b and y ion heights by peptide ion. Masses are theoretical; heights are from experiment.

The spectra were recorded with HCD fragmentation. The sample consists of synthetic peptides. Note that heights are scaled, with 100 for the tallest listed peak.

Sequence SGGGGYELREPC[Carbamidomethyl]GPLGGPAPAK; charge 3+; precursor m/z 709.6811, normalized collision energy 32
145.0608	33	b2
147.1128	32	y1
202.0822	28	b3
218.1499	17	y2
315.2027	100	y3
404.2398	29	y9^2+
483.2926	17	y5
540.3140	24	y6
561.2922	27	y12^2+
597.3355	82	y7
703.8641	36	y14^2+
760.4061	63	y15^2+
807.4723	39	y9
824.9274	93	y16^2+
864.4938	36	y10
906.4591	45	y17^2+
934.9698	40	y18^2+
963.4805	38	y19^2+
991.9913	43	y20^2+
1006.4589	18	b10
1020.5020	19	y21^2+

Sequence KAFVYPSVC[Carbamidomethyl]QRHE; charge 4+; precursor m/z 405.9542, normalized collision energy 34
148.0604	28	y1
200.1394	8	b2
285.1194	12	y2
338.1591	15	y8^3+
347.2078	15	b3
365.1585	19	y5^2+
414.6927	15	y6^2+
441.2205	8	y3
446.2762	100	b4
458.2087	41	y7^2+
506.7351	85	y8^2+
569.2791	13	y4
588.2667	1	y9^2+
609.3395	6	b5
729.3097	38	y5
828.3781	17	y6
915.4101	27	y7

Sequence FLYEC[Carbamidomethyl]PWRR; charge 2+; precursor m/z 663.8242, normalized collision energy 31
175.1190	84	y1
261.1598	76	b2
307.6797	3	y4^2+
331.2201	2	y2
387.6950	100	y5^2+
424.2231	20	b3
452.2163	12	y6^2+
533.7480	53	y7^2+
553.2657	15	b4
590.2900	33	y8^2+
614.3521	26	y4
713.2963	3	b5
774.3828	17	y5
903.4254	12	y6
1066.4888	20	y7
1152.5295	41	b8

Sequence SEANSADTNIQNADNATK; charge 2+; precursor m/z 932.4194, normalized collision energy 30
147.1128	18	y1
217.0819	85	b2
248.1605	28	y2
288.1190	46	b3
319.1976	18	y3
402.1619	19	b4
433.2405	47	y4
489.1940	28	b5
548.2675	46	y5
560.2311	11	b6
619.3046	45	y6
675.2580	9	b7
733.3475	80	y7
776.3057	10	b8
861.4061	100	y8
974.4902	52	y9
1003.4327	15	b10
1088.5331	59	y10
1189.5808	63	y11
1304.6077	77	y12
1375.6448	52	y13
1462.6769	49	y14
1576.7197	9	y15

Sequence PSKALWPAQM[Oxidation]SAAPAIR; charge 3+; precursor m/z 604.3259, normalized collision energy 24
157.0972	1	b3^2+
175.1190	2	y1
185.0921	2	b2
228.6501	3	y4^2+
264.1686	1	y5^2+
313.1870	7	b3
342.1974	1	b6^2+
343.2032	1	y7^2+
359.2401	1	y3
384.2242	3	b4
390.7238	4	b7^2+
416.7209	9	y8^2+
426.2423	7	b8^2+
456.2929	22	y4
480.7502	13	y9^2+
490.2716	16	b9^2+
497.3082	16	b5
516.2687	2	y10^2+
527.3300	19	y5
563.7893	12	b10^2+
564.7952	100	y11^2+
598.3671	13	y6
607.3054	7	b11^2+
642.8239	4	b12^2+
657.8348	30	y12^2+
678.3425	5	b13^2+
683.3875	51	b6
685.3992	31	y7
714.3768	1	y13^2+
726.8688	1	b14^2+
749.8954	1	y14^2+
780.4403	1	b7
813.9429	2	y15^2+
818.9294	1	b16^2+
832.4346	17	y8
851.4774	10	b8
857.4589	3	y16^2+
960.4931	5	y9
979.5359	5	b9
1031.5303	2	y10
1128.5830	2	y11
1355.6776	1	b13

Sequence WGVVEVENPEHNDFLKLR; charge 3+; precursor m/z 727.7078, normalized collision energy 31
175.1190	36	y1
244.1080	100	b2
288.2030	9	y2
343.1765	46	b3
416.2980	6	y3
442.2449	22	b4
521.7933	17	y8^2+
529.3820	6	y4
571.2875	9	b5
634.8409	45	y10^2+
676.4504	16	y5
691.8624	29	y11^2+
756.3837	30	y12^2+
791.4774	9	y6
805.9179	46	y13^2+
870.4392	67	y14^2+
905.5203	17	y7
919.9734	82	y15^2+
969.5076	18	y16^2+
998.0184	41	y17^2+
1042.5792	23	y8
1268.6746	29	y10
1382.7175	7	y11
1511.7601	6	y12

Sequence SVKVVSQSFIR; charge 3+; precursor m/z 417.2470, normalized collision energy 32
175.1190	67	y1
187.1077	18	b2
218.1394	4	y3^2+
288.2030	33	y2
300.6894	2	b6^2+
315.2027	11	b3
408.2347	2	b8^2+
414.2711	49	b4
435.2714	45	y3
513.3395	21	b5
522.3035	100	y4
532.3166	7	y9^2+
600.3715	5	b6
650.3621	15	y5
728.4301	1	b7
737.3940	11	y6
836.4625	14	y7
935.5309	5	y8

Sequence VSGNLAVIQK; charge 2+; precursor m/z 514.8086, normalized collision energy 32
147.1128	18	y1
187.1077	46	b2
244.1292	2	b3
275.1714	30	y2
358.1721	10	b4
388.2554	53	y3
393.2476	1	y7^2+
465.2744	1	y9^2+
471.2562	6	b5
487.3239	37	y4
542.2933	19	b6
558.3610	70	y5
641.3617	1	b7
671.4450	29	y6
754.4457	1	b8
785.4880	13	y7
842.5094	79	y8
929.5414	100	y9

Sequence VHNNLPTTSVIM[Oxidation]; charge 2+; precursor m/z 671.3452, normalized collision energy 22
166.0532	91	y1
237.1346	5	b2
279.1373	100	y2
351.1775	4	b3
378.2057	9	y3
465.2378	18	y4
482.7460	7	b9^2+
532.2802	19	b10^2+
566.2854	6	y5
578.3045	79	b5
588.8222	24	b11^2+
667.3331	4	y6
675.3573	5	b6
764.3859	58	y7
776.4050	5	b7
877.4526	9	b8
877.4699	9	y8
964.4847	16	b9
1063.5531	79	b10
1176.6372	60	b11

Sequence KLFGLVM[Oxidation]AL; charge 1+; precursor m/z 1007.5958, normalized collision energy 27
242.1863	4	b2
350.1744	17	y3
389.2547	10	b3
449.2428	6	y4
559.3602	54	b5
619.3484	10	y6
658.4286	100	b6
766.4167	19	y7
805.4641	35	b7
876.5012	45	b8
879.5009	7	y8

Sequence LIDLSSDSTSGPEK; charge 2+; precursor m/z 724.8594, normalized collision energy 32
147.1128	40	y1
227.1754	37	b2
342.2024	84	b3
373.2082	16	y3
430.2296	23	y4
517.2617	25	y5
618.3093	16	y6
705.3414	19	y7
820.3683	21	y8
907.4003	51	y9
994.4324	100	y10
1107.5165	30	y11
1222.5433	96	y12

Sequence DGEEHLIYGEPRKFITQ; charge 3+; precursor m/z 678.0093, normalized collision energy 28
147.0764	100	y1
173.0557	7	b2
248.1241	47	y2
302.0983	14	b3
431.1409	5	b4
445.2664	69	y7^2+
538.2984	8	y9^2+
568.1998	26	b5
572.2513	2	b10^2+
619.8300	20	y10^2+
676.3721	34	y11^2+
681.2839	38	b6
732.9141	40	y12^2+
762.8757	6	b13^2+
794.3679	29	b7
801.4435	33	y13^2+
836.4099	19	b14^2+
865.9648	14	y14^2+
889.5254	7	y7
892.9520	37	b15^2+
943.4758	32	b16^2+
957.4312	9	b8
1014.4527	5	b9
1075.5895	5	y9
1143.4952	16	b10
1238.6528	3	y10

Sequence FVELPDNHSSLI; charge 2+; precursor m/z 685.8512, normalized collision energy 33
132.1019	6	y1
245.1860	3	y2
247.1441	100	b2
376.1867	68	b3
441.7194	9	y8^2+
489.2708	2	b4
498.2614	1	y9^2+
556.3090	12	y5
670.3519	11	y6
785.3788	4	y7
882.4316	70	y8
952.4523	1	b8
995.5156	14	y9
1124.5582	13	y10
1126.5164	1	b10
1223.6266	2	y11
1239.6005	1	b11

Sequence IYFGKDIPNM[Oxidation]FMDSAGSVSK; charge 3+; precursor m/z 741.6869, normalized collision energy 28
147.1128	15	y1
234.1448	18	y2
277.1547	56	b2
333.2133	3	y3
420.2453	3	y4
477.2667	13	y5
524.7767	4	b9^2+
548.3038	10	y6
588.2572	4	y11^2+
598.2944	17	b10^2+
635.3359	32	y7
693.8051	29	y13^2+
724.3665	30	b6
750.3471	54	y14^2+
750.3629	54	y8
837.4505	33	b7
881.4033	47	y9
900.4188	23	y17^2+
973.9529	100	y18^2+
1028.4717	38	y10
1048.5463	5	b9
1055.4846	22	y19^2+
1289.5500	4	y12
1386.6028	25	y13